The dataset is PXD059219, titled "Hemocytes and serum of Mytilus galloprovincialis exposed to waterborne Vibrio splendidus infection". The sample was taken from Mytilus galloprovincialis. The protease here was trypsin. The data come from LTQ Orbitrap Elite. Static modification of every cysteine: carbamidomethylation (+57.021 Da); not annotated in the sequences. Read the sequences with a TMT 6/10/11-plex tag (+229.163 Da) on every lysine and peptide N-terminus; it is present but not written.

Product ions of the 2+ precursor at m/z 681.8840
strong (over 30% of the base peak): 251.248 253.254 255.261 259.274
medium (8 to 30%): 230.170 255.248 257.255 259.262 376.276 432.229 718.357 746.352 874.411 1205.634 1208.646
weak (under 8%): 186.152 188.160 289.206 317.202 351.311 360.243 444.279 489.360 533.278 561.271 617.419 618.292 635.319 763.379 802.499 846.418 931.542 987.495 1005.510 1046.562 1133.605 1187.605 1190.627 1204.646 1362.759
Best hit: SDEGQQLK
Match confidence: very strong, 99%
Also possible: none in contention
Modified residues: only the fixed ones | Chemical formula: C52[13C]8H101N13[15N]2O20 | Theoretical neutral mass: 1361.7556 Da | Error: -1.6 ppm | Explained intensity: 25% | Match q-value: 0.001 | Protein: Protein kinase domain-containing protein (MGAL_10B046898, A0A8B6HK49) | Protein positions: 52-59 | Protein's organism: Mytilus galloprovincialis | Observed mass: 1361.753 Da | Order not fixed by the main ion series: none
Fragment matches: 376.276 y1, 489.360 y2, 617.419 y3, 802.499 y5, 931.542 y6, 1046.562 y7, 317.202 b1, 432.229 b2, 561.271 b3, 618.292 b4, 746.352 b5, 874.411 b6, 987.495 b7, 289.206 a1, 533.278 a3, 718.357 a5, 846.418 a6, 1362.759 prec, 230.170 tag ion